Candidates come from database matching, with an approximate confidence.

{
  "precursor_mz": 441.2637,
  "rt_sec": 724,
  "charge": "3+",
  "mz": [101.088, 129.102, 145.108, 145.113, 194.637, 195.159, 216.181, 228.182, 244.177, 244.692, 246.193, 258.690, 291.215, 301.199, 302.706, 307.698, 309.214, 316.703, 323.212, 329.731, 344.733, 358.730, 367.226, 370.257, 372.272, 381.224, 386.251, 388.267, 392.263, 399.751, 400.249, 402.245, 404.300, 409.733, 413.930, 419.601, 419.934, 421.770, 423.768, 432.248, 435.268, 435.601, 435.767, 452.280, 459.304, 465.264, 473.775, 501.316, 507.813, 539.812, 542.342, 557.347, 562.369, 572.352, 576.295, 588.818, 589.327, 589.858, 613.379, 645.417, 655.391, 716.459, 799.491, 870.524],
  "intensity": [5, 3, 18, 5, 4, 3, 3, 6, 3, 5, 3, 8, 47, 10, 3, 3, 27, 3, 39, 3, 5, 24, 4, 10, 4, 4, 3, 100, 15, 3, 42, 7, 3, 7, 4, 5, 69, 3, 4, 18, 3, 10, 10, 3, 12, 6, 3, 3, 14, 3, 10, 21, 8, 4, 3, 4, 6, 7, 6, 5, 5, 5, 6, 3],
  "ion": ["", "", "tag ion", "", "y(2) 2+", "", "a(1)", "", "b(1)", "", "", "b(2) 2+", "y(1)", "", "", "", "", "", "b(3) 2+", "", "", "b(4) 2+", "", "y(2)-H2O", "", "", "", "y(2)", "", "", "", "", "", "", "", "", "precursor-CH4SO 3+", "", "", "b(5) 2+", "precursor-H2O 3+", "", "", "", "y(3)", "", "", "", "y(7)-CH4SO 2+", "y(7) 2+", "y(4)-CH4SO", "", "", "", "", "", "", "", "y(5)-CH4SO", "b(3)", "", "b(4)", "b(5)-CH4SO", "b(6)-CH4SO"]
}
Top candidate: (itraq4)-VK(itraq4)EAM(ox)APK(itraq4)
Assignment confidence: firm
Also possible: nothing close
Mods: an iTRAQ 4-plex tag on the N-terminus, an iTRAQ 4-plex tag on K2, oxidation on M5 and an iTRAQ 4-plex tag on K8 | Molecular formula: C50[13C]9H104N13[15N]3O15S | Monoisotopic mass: 1320.7801 Da | Precursor error: -8.2 ppm | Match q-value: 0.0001 | Protein: Beta-casein (CSN2, P02666) | Position in protein: 113-120 | Taxon: Bos taurus | Observed mass: 1320.769 Da

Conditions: The analysed material came from Homo sapiens. Experimental condition: material: brain vessel tissue; groups in itraq mix: control and three intracranial aneurysm subgroups (pooled). Enzyme used for proteolysis: trypsin. Spectra were recorded on LTQ Orbitrap using HCD fragmentation.